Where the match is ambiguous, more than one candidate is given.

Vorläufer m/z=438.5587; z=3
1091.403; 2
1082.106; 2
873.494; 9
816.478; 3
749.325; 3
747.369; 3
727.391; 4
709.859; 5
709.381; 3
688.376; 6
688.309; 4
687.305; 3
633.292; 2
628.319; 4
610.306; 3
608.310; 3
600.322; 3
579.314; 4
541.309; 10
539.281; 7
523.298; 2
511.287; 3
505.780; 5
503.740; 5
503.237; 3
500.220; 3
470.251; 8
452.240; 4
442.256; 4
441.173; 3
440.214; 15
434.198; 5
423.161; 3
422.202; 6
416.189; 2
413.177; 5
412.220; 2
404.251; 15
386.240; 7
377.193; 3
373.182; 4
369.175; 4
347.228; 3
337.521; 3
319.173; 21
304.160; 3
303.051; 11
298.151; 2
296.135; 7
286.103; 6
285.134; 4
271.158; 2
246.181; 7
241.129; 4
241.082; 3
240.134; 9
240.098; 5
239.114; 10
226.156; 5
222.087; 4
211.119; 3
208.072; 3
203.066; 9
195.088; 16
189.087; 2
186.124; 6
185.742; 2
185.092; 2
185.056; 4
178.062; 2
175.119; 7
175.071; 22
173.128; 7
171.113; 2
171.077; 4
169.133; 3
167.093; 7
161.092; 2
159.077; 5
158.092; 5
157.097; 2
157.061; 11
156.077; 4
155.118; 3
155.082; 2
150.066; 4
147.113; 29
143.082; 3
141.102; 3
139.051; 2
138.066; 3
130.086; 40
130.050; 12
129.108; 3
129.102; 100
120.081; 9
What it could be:
* DSTHGKFHGTVK, confident
Mods: none
Monoisotopic mass: 1312.6524 Da
Precursor mass error: +1.4 ppm
Explained intensity: 49%
Bonds covered: 10 of 11
Observed mass: 1312.654 Da
Order taken from the database: D1-S2
Fragment matches: 120.081 [F immonium]; 129.102 [y1-H2O]; 130.086 [y1-NH3]; 147.113 [y1]; 175.071 [a2]; 185.056 [b2-H2O]; 203.066 [b2]; 246.181 [y2]; 271.158 [y5++]; 286.103 [b3-H2O]; 296.135 [internal THG]; 337.521 [y9+++]; 347.228 [y3]; 386.240 [y4-H2O]; 404.251 [y4]; 413.177 [a4]; 423.161 [b4-H2O]; 441.173 [b4]; 470.251 [internal HGKF]; 505.780 [y9++]; 523.298 [y5-H2O]; 541.309 [y5]; 688.376 [y6]; 816.478 [y7]; 873.494 [y8]

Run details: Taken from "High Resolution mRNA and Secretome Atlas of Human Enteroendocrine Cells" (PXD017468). The biological material was derived from Homo sapiens. The enzyme used for digestion was trypsin. Instrument: Q Exactive HF, HCD.